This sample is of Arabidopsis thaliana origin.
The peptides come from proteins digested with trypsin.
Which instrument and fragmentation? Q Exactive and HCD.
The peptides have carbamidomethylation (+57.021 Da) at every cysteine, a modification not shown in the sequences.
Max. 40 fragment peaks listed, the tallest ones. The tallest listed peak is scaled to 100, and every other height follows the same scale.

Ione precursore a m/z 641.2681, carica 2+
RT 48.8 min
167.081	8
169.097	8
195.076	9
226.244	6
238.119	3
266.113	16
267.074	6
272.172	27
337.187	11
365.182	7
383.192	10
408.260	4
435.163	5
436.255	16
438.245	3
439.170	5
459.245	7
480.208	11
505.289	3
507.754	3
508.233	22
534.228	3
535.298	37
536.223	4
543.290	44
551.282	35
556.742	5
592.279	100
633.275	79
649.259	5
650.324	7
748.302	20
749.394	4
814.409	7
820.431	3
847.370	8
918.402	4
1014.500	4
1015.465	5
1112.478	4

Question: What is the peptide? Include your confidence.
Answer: {"VS(+79.97)PAVDPPS(+79.97)PR": "near certain, 99%"}

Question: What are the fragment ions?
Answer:
b2-H3PO4 169.097
b2 267.074
y2 272.172
b4-H3PO4 337.187
internal-PAVD 383.192
b4 435.163
b5-H3PO4 436.255
y4-H3PO4 438.245
y3 439.170
y9-H3PO4++ 459.245
y9++ 508.233
b5 534.228
y5-H3PO4 535.298
y4 536.223
b6-H3PO4 551.282
p-H3PO4++ 592.279
y5 633.275
b6 649.259
y6-H3PO4 650.324
y6 748.302
y7-H3PO4 749.394
y8-H3PO4 820.431
y7 847.370
y8 918.402
y9 1015.465

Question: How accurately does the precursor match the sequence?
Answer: From the calculated m/z, 641.2674, an error of +1.0 ppm follows.

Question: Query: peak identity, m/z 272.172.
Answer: Peak m/z 272.172 -> y2: the last 2 residues (PR), charge 1+.

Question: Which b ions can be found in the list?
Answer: b2, b4, b5 and b6.

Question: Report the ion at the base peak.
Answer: At m/z 592.279 the ion is p-H3PO4++, which denotes the whole peptide after loss of phosphoric acid.